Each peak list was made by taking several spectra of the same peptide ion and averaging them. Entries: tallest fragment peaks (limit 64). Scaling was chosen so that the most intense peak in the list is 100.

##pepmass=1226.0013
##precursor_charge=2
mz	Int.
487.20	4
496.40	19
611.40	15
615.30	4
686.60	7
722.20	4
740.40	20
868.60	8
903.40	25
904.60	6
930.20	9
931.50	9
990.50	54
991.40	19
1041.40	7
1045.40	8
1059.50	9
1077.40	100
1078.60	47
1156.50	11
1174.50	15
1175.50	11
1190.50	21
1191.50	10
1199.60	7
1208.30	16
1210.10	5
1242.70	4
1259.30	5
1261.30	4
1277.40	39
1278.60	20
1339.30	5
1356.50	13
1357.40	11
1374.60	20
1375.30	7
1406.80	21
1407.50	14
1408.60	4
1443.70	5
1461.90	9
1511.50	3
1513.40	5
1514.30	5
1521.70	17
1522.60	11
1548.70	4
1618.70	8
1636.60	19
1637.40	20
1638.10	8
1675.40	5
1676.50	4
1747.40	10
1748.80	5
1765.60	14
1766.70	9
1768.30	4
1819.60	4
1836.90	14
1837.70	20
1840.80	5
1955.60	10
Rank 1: LDEEQAEDDESLSSYEDYASR
Assignment confidence: 0.99
Formula: C100H147N25O47 | Theoretical neutral mass: 2449.9881 Da | Matched intensity: 80% | Protein: INSIG family protein (ins1, Q9Y7R5) | Location: 48-68 | Species: Schizosaccharomyces pombe
Annotation: 487.20 b4 | 496.40 y4 | 611.40 y5 | 615.30 b5 | 686.60 b6 | 740.40 y6 | 903.40 y7 | 904.60 y7+i | 930.20 b8 | 990.50 y8 | 991.40 y8+i | 1045.40 b9 | 1059.50 y9-18 | 1077.40 y9 | 1078.60 y9+i | 1156.50 b10-18 | 1174.50 b10 | 1175.50 b10+i | 1190.50 y10 | 1191.50 y10+i | 1261.30 b11 | 1277.40 y11 | 1278.60 y11+i | 1356.50 b12-18 | 1357.40 b12-18+i | 1374.60 b12 | 1406.80 y12 | 1443.70 b13-18 | 1521.70 y13 | 1522.60 y13+i | 1548.70 b14 | 1618.70 y14-18 | 1636.60 y14 | 1637.40 y14+i | 1748.80 y15-17 | 1765.60 y15 | 1766.70 y15+i | 1836.90 y16 | 1840.80 b16 | 1955.60 b17

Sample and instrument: Organism(s): Schizosaccharomyces pombe. MS/MS fragmentation: CID. Fragments were measured at unit resolution, so match them within 0.5 m/z.